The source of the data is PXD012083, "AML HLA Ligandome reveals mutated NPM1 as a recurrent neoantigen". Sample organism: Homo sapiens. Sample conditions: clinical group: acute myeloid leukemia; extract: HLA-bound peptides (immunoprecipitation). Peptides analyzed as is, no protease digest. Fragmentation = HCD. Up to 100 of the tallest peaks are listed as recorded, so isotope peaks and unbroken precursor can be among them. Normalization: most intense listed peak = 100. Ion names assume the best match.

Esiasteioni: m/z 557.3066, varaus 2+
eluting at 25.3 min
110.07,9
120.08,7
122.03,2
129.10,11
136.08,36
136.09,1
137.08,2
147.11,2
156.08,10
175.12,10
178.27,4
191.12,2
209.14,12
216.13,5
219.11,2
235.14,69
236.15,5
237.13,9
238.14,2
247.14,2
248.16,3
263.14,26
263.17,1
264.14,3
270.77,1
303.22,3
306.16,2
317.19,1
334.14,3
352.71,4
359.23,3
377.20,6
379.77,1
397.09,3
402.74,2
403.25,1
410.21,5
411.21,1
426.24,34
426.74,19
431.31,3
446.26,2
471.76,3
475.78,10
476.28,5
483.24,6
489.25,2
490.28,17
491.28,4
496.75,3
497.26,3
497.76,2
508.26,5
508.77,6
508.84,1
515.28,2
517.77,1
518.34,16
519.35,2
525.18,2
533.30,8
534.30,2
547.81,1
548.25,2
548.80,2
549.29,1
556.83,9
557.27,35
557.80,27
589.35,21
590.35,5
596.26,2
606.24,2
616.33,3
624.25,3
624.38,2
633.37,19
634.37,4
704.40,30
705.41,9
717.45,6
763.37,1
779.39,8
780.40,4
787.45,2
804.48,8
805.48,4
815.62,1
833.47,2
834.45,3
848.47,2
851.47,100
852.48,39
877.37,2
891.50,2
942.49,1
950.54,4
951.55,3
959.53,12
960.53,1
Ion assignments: 851.47 y7, 235.14 a2, 852.48 y7 M+1, 136.08 imm(Y), 426.24 y7^2+, 704.40 y6, 263.14 b2, 633.37 y5, 426.74 y7^2+ M+1, 518.34 y4, 475.78 y8^2+, 175.12 y1, 705.41 y6 M+1, 120.08 imm(F), 410.21 b3, 236.15 a2 M+1, 476.28 y8^2+ M+1, 216.13 internal-SK, 352.71 y6^2+, 950.54 y8, 634.37 y5 M+1, 303.22 y2, 431.31 y3, 834.45 y7-NH3, 951.55 y8 M+1, 334.14 internal-FAD, 264.14 b2 M+1, 219.11 internal-FA, 833.47 y7-H2O, 519.35 y4 M+1, 191.12 internal-FA-CO, 137.08 imm(Y) M+1, 247.14 internal-VF, 317.19 y5^2+, 411.21 b3 M+1
Top candidate: YVFADSKKR, confident
Chemical formula: C51H80N14O14
Monoisotopic mass: 1112.5978 Da
Precursor error: +0.7 ppm
Neutral mass: 1112.599 Da
Order not fixed by the main ion series: none